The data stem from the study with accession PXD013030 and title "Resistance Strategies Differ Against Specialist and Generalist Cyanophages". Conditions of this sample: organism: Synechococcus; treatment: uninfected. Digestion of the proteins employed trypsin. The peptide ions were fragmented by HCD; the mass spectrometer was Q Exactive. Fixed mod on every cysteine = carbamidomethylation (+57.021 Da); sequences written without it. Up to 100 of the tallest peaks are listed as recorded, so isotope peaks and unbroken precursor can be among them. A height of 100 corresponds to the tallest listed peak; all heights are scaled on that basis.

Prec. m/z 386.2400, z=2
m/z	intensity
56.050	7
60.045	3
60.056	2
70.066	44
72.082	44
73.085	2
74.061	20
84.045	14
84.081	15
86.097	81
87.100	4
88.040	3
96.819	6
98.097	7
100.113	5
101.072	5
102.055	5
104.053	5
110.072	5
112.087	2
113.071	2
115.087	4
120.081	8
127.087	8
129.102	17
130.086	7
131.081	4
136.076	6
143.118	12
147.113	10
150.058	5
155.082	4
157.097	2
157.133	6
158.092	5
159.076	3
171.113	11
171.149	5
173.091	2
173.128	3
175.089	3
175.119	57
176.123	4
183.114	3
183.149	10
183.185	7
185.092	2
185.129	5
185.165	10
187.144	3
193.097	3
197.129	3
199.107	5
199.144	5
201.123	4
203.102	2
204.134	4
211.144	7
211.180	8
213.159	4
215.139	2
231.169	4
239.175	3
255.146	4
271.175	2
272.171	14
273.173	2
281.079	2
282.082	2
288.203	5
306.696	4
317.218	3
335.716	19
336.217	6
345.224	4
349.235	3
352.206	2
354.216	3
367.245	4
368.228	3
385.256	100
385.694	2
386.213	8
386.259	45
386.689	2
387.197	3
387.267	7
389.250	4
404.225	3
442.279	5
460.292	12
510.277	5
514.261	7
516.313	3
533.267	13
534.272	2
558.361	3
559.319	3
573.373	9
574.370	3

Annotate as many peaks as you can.
70.066 (imm. P) | 74.061 (a1) | 86.097 (imm. L/I) | 87.100 (imm. L/I isotope) | 112.087 (imm. R-NH3) | 158.092 (y1-NH3) | 171.113 (a2) | 175.119 (y1) | 176.123 (y1 isotope) | 199.107 (b2) | 271.175 (y2-NH3) | 288.203 (y2) | 335.716 (y6^2+) | 336.217 (y6^2+ isotope) | 389.250 (y3) | 442.279 (y4-H2O) | 460.292 (y4) | 573.373 (y5)

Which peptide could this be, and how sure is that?
TPLATIR, secure, 99%